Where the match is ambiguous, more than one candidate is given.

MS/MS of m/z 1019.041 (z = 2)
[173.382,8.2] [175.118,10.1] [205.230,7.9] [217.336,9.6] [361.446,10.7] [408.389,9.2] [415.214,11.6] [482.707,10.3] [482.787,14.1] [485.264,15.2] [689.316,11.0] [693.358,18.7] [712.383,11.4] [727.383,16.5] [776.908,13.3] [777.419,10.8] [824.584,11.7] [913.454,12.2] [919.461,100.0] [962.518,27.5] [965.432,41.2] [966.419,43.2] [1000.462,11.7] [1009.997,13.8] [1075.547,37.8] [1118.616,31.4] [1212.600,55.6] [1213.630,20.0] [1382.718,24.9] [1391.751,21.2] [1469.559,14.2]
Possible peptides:
- ILEEVAGLHGVPEGAYNIR (0.99)
Mods: none; Elemental formula: C91H145N25O28; Share of listed intensity explained: 55%; Bonds covered: 9 of 18; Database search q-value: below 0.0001; Organism: Enterocloster citroniae; Order taken from the database: I1-E4, G10-V11, P12-E13, G14-I18
Fragment assignments:
| m/z | ion |
|---|---|
| 919.461 | y8 |
| 1212.600 | y11 |
| 1075.547 | y10 |
| 1118.616 | b11 |
| 962.518 | b9 |
| 1382.718 | y13 |
| 693.358 | y6 |
| 727.383 | y14^2 |
| 485.264 | b4 |
| 776.908 | y15^2 |
| 712.383 | b7 |
| 175.118 | y1 |

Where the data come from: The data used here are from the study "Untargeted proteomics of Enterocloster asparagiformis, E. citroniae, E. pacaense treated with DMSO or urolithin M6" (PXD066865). Sample details: material: cell lysate; treatment: vehicle (DMSO); time: 4 h. Protease used: trypsin. Spectra from Orbitrap Fusion.